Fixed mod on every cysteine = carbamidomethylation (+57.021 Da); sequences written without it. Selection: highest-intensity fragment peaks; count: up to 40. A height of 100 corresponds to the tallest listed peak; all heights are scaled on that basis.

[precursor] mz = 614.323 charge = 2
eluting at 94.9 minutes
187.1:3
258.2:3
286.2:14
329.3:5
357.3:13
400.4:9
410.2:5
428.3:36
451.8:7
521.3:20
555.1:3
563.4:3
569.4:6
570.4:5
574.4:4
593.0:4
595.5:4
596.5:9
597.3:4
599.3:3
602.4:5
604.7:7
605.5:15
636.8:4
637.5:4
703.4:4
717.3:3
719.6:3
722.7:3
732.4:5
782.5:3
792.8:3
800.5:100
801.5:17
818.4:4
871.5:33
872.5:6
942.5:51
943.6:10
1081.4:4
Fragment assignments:
  187.1 b2
  258.2 a3
  286.2 b3
  329.3 a4
  357.3 b4
  400.4 a5
  410.2 b5-H2O
  428.3 b5
  521.3 y10++
  596.5 b7
  597.3 b7 isotope
  605.5 precursor-H2O++
  703.4 y6
  800.5 y7
  801.5 y7 isotope
  871.5 y8
  872.5 y8 isotope
  942.5 y9
  943.6 y9 isotope
Potential peptides:
- DAVAAPADAWLK, 99%
Theoretical neutral mass: 1226.6295 Da; Explained intensity: 80%; Backbone bonds with an ion: 6 of 11; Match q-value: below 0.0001; Observed mass: 1226.631 Da

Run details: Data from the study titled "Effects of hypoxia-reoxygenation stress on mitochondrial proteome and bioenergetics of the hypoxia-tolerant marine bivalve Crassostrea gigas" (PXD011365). Derived from Magallana gigas. Experimental condition: material: gill mitochondria; extract: phosphoprotein-enriched mitochondrial proteins. The protein sample was treated with trypsin for digestion. Which fragmentation method? CID. Fragment tolerance: 0.5 m/z.